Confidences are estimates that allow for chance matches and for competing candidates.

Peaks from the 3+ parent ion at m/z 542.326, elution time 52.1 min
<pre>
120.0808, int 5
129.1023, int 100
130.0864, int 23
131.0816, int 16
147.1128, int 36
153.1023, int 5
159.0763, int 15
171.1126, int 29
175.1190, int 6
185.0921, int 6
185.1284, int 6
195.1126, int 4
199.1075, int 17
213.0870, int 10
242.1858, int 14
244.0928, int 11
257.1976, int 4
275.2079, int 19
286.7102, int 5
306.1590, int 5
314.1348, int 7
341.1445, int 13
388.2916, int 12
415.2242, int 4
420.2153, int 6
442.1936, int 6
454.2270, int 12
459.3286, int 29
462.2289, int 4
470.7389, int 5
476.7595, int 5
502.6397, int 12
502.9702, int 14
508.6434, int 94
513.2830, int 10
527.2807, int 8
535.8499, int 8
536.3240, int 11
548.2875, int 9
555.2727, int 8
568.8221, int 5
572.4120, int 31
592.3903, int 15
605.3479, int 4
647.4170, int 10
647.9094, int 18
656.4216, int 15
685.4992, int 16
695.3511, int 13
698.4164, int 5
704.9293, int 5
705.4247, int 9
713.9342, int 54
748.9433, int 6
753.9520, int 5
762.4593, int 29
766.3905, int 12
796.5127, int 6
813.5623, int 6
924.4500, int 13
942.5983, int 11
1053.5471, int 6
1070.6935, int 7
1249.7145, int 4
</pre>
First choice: TPDQLKEQLLALKK
Certainty: 99%
Bonds covered: 13 of 13; Source protein: Large ribosomal subunit protein uL29 (rpmC, A1B035); Location: 34-47; Measured neutral mass: 1623.956 Da
Assigned peaks:
<pre>
120.0808, int 5 [n/a]
129.1023, int 100 [y1-H2O]
130.0864, int 23 [y1-NH3]
131.0816, int 16 [n/a]
147.1128, int 36 [y1]
153.1023, int 5 [n/a]
159.0763, int 15 [n/a]
171.1126, int 29 [a2]
175.1190, int 6 [n/a]
185.0921, int 6 [int(PD-CO)]
185.1284, int 6 [int(LA)]
195.1126, int 4 [n/a]
199.1075, int 17 [b2]
213.0870, int 10 [int(PD)]
242.1858, int 14 [int(LK)]
244.0928, int 11 [int(DQ)]
257.1976, int 4 [y2-H2O]
275.2079, int 19 [y2]
286.7102, int 5 [y5²⁺]
306.1590, int 5 [n/a]
314.1348, int 7 [b3]
341.1445, int 13 [int(PDQ)]
388.2916, int 12 [y3]
415.2242, int 4 [n/a]
420.2153, int 6 [n/a]
442.1936, int 6 [b4]
454.2270, int 12 [int(PDQL)]
459.3286, int 29 [y4]
462.2289, int 4 [b8-NH3²⁺]
470.7389, int 5 [b8²⁺]
476.7595, int 5 [n/a]
502.6397, int 12 [n/a]
502.9702, int 14 [n/a]
508.6434, int 94 [y13³⁺]
513.2830, int 10 [n/a]
527.2807, int 8 [b9²⁺]
535.8499, int 8 [y9²⁺]
536.3240, int 11 [precursor-H2O³⁺]
548.2875, int 9 [n/a]
555.2727, int 8 [b5]
568.8221, int 5 [n/a]
572.4120, int 31 [y5]
592.3903, int 15 [y10²⁺]
605.3479, int 4 [n/a]
647.4170, int 10 [y11-H2O²⁺]
647.9094, int 18 [y11-NH3²⁺]
656.4216, int 15 [y11²⁺]
685.4992, int 16 [y6]
695.3511, int 13 [n/a]
698.4164, int 5 [n/a]
704.9293, int 5 [y12-H2O²⁺]
705.4247, int 9 [y12-NH3²⁺]
713.9342, int 54 [y12²⁺]
748.9433, int 6 [n/a]
753.9520, int 5 [y13-NH3²⁺]
762.4593, int 29 [y13²⁺]
766.3905, int 12 [n/a]
796.5127, int 6 [n/a]
813.5623, int 6 [y7]
924.4500, int 13 [n/a]
942.5983, int 11 [y8]
1053.5471, int 6 [b9]
1070.6935, int 7 [y9]
1249.7145, int 4 [n/a]
</pre>

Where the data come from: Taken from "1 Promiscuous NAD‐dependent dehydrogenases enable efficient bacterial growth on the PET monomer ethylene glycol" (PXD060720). Origin (species): Paracoccus denitrificans SD1. Recorded for this sample: material: cells. The digest was prepared with trypsin. Instrument: Orbitrap Exploris 480 (fragmentation by HCD).